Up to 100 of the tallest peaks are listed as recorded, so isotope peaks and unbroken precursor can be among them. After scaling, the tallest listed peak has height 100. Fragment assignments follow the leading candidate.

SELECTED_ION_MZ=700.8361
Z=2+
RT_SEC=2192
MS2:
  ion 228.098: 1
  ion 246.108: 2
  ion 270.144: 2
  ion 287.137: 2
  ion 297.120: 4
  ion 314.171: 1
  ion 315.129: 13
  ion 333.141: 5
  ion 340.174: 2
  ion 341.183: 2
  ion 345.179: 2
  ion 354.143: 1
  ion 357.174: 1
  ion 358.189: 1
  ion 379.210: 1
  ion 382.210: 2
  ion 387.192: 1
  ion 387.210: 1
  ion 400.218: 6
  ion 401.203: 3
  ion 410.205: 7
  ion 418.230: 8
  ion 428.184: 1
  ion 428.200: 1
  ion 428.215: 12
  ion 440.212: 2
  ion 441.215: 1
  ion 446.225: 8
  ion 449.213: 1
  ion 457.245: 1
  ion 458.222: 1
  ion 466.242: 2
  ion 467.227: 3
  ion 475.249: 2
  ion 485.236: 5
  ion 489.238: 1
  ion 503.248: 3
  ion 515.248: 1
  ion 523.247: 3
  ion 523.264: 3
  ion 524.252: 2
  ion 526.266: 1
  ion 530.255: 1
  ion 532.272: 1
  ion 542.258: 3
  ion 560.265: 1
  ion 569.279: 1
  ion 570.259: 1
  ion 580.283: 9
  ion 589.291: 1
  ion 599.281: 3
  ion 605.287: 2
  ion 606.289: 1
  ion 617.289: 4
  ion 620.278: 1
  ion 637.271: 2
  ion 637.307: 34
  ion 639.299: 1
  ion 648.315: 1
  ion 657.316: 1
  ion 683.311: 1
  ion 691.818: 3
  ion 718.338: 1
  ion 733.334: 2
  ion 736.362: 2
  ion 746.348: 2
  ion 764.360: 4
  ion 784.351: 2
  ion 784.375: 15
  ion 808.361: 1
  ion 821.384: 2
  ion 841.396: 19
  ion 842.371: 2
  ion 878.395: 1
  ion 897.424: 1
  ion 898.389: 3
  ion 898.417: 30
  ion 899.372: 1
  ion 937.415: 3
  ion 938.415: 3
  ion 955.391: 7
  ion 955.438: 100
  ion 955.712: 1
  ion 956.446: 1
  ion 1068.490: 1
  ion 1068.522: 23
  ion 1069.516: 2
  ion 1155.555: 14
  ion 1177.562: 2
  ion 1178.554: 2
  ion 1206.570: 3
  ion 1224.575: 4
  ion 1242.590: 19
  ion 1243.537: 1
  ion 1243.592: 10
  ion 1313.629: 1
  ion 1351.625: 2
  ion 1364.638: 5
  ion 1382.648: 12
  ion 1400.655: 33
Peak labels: y3 +RGF 379.210; y4 +S 466.242; y5 +G 523.264; y6 +G 580.283; y7 +G 637.307; y8 +F 784.375; y9 +G 841.396; y10 +G 898.417; y11 +G 955.438; y12 +L 1068.522; y13 +S 1155.555; y14 +S 1242.590; y15 +A 1313.629; y15^2 657.316; b3 +SAS 246.108; b4 +S 333.141; b5 +L 446.225; b6 +G 503.248; b7 +G 560.265; b8 +G 617.289; b9 +F 764.360; b10 +G 821.384; b11 +G 878.395; y4-17 449.213; y7-17 620.278; y13-18^2 569.279; y14-18 1224.575; y15-18^2 648.315; b3-18 228.098; b4-18 315.129; b5-18 428.215; b6-18 485.236; b7-18 542.258; b8-18 599.281; b9-18 746.348; a5 418.230; a6 475.249; a7 532.272; a8 589.291; a9 736.362; precursor 1400.655; internal SSLG 345.179; y11 isotope 956.446; y14 isotope 1243.592
Match: SASSLGGGFGGGSRGF
Confidence: very strong, 99%
Matched intensity: 77%
Bonds covered: 13 of 15
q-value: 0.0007
From protein: Keratin, type I cytoskeletal 9 (KRT9, P35527)
Organism: Homo sapiens
Observed mass: 1399.658 Da
Residues the ladder does not order: R14-F16

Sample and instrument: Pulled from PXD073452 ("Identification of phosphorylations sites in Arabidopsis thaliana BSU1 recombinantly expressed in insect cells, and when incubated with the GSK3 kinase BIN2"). The sample is from Arabidopsis thaliana. Peptides were generated by digestion with chymotrypsin.